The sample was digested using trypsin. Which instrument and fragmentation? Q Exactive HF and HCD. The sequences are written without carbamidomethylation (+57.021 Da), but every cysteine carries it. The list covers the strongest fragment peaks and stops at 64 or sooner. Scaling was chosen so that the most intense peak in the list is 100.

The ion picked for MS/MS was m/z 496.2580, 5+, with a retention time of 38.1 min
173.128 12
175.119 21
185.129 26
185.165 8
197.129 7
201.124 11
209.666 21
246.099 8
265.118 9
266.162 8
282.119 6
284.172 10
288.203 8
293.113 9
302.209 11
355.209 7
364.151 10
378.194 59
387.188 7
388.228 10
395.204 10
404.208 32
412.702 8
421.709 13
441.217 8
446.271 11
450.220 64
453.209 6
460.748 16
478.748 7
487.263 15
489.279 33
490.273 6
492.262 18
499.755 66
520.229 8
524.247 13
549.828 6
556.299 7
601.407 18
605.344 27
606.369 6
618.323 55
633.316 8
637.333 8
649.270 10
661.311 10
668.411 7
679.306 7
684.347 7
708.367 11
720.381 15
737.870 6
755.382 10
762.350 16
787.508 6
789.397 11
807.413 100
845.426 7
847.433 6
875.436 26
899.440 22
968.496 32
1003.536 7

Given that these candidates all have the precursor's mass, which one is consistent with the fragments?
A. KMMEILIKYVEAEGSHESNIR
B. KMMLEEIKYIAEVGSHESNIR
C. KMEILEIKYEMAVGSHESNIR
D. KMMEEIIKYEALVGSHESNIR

Selected: D, KMMEEIIKYEALVGSHESNIR. Totals of matched b and y ions: 11 for A, 15 for B, 10 for C and 17 for D.

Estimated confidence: 99%
Fragment assignments:
y_1 175.12
internal AL 185.13
internal YE-CO 265.12
internal GSH 282.12
y_2 288.20
internal YE 293.11
internal YEA 364.15
y_6 2+ 378.19
y_7-H2O 2+ 412.70
y_7 2+ 421.71
y_8-H2O 2+ 441.22
y_8 2+ 450.22
y_4 489.28
y_9 2+ 499.76
b_4 520.23
y_10 2+ 556.30
y_5 618.32
b_5 649.27
y_13 2+ 737.87
y_6 755.38
b_6 762.35
b_7 875.44
y_8 899.44
b_8 1003.54